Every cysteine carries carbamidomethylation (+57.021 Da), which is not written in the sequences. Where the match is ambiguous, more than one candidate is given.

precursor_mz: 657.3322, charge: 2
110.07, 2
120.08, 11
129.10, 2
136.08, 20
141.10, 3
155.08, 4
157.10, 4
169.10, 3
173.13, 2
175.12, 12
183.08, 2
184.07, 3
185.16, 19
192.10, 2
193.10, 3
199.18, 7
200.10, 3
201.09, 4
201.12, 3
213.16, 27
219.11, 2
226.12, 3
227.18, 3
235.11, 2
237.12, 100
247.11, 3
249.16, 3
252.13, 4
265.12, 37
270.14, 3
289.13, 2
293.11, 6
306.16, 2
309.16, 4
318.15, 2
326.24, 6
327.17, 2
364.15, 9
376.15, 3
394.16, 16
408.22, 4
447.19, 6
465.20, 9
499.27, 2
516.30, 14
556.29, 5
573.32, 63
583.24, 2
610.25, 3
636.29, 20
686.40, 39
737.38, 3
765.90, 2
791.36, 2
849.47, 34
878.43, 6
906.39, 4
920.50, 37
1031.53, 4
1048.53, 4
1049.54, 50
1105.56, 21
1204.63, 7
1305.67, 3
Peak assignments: 175.12 (y1 +R); 306.16 (y2 +M); 516.30 (y4 +PL); 573.32 (y5 +G); 686.40 (y6 +L); 849.47 (y7 +Y); 920.50 (y8 +A); 1049.54 (y9 +E); 265.12 (b2 +TY); 394.16 (b3 +E); 465.20 (b4 +A); 289.13 (y2-17); 499.27 (y4-17); 556.29 (y5-17); 1031.53 (y9-18); 247.11 (b2-18); 376.15 (b3-18); 447.19 (b4-18); 610.25 (b5-18); 237.12 (a2); 155.08 (internal GP); 183.08 (internal EA-18); 201.09 (internal EA); 235.11 (internal AY); 293.11 (internal YE); 364.15 (internal YEA); 136.08 (immonium Y)
Best candidate: TYEAYLGPLMR [very high]
Modified residues: none
Theoretical neutral mass: 1312.6486 Da
Mass error: +1.0 ppm
Bonds covered: 8 of 10
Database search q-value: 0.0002
Neutral mass: 1312.650 Da

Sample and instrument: Organism(s): Phaffia rhodozyma. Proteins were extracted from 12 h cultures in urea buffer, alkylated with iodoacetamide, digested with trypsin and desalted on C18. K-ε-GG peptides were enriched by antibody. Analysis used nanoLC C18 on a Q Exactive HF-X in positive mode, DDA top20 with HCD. Sample details: strain: CBS 6938; genotype: wild type; material: cells; time: 12 h culture; extract: K-ε-GG ubiquitin remnant peptide enrichment. Proteolysis was carried out with trypsin. How were the spectra acquired? On Q Exactive HF-X, using HCD.